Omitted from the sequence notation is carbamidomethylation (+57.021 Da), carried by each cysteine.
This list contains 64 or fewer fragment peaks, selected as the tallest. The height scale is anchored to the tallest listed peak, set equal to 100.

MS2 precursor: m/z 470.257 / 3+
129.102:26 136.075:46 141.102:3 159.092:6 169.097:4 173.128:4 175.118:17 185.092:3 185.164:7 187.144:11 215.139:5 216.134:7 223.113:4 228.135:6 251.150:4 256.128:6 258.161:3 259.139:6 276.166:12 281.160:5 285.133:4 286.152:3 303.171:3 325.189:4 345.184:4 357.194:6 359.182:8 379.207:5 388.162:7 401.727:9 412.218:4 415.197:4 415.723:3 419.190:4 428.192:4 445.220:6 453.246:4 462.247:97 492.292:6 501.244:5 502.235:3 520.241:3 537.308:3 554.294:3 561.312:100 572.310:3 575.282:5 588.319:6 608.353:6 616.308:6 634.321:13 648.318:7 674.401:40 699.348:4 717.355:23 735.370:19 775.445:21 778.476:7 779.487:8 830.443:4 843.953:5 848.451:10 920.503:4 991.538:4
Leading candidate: SKSPAYTLVWTR (confident, 99%)
Elemental formula: C65H101N17O18 | Theoretical neutral mass: 1407.7510 Da | Intensity explained: 76% | Backbone bonds with an ion: 8 of 11 | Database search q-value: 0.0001 | Protein match: Basement membrane-specific heparan sulfate proteoglycan core protein (Hspg2, Q05793) | Position in protein: 1796-1807 | Protein's organism: Mus musculus | Precursor neutral mass: 1407.749 Da | Stretches of unproven order: S1-K2, P4-Y6
Assignments:
136.08: Y immonium
141.10: int PA-CO
159.09: W immonium
169.10: int PA
175.12: y1
185.09: int SP
187.14: int TL-CO
215.14: int TL
216.13: b2
223.11: y3-NH3^2
256.13: int SPA
258.16: y2-H2O
259.14: y2-NH3
276.17: y2
281.16: y4^2
286.15: int VW
303.17: b3
359.18: b7-H2O^2
415.72: b8-H2O^2
419.19: int SPAY
445.22: y3-NH3
453.25: b5-H2O
462.25: y3
561.31: y4
588.32: y10-H2O^2
616.31: b6-H2O
634.32: b6
674.40: y5
717.36: b7-H2O
735.37: b7
775.45: y6
830.44: b8-H2O
848.45: b8
920.50: y7-H2O
991.54: y8-H2O

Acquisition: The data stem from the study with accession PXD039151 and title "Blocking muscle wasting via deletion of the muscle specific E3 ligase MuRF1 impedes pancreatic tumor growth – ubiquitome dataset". Taxonomy: Mus musculus. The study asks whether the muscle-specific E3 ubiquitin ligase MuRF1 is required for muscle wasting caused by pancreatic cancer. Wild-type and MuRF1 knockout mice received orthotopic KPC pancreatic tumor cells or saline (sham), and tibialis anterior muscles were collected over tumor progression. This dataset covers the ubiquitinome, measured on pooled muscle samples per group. Sample conditions: material: tibialis anterior muscle (pooled); extract: diGly (K-ε-GG) ubiquitin remnant peptide enrichment. Digestion protease: trypsin. These are HCD spectra acquired on Orbitrap Fusion Lumos.